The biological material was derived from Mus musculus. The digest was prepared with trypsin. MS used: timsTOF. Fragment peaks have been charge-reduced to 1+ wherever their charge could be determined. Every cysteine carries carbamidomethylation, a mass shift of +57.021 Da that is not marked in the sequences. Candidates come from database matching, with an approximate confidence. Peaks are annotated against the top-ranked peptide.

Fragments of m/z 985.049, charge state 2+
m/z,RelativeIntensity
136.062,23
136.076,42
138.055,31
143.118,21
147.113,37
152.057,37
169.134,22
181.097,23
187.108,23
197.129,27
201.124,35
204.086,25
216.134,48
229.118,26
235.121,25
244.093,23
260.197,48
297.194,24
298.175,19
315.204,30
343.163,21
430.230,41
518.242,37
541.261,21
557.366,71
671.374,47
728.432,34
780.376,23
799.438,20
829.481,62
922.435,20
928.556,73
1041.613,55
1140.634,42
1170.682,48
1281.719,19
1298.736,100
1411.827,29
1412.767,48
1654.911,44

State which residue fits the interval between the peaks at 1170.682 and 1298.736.
The separation is 128.054, consistent with glutamine (Q) at residue mass 128.059.

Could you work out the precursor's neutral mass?
1968.083 Da, where the mass equals 2 times (m/z − 1.00728).

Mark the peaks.
y1 147.11; y2 260.20; y5 557.37; y7 728.43; y8 829.48; y9 928.56; y11 1170.68; y12 1298.74; y13 1411.83; y15 1654.91; b2 216.13; b3 315.20; b4 430.23; b6 671.37; b7 799.44; b10 1140.63; y12-NH3 1281.72; b3-H2O 297.19; b3-NH3 298.18; b5-NH3 541.26; int VT 201.12; int DQ 244.09; int VDQ 343.16

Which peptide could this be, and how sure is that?
SKVDQIQEIVTGNPTVIK
Probability correct: 99%
Other possibilities: -

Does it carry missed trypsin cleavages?
1, namely after K2.

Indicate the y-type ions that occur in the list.
y1, y2, y5, y7, y8, y9, y11, y12, y13 and y15.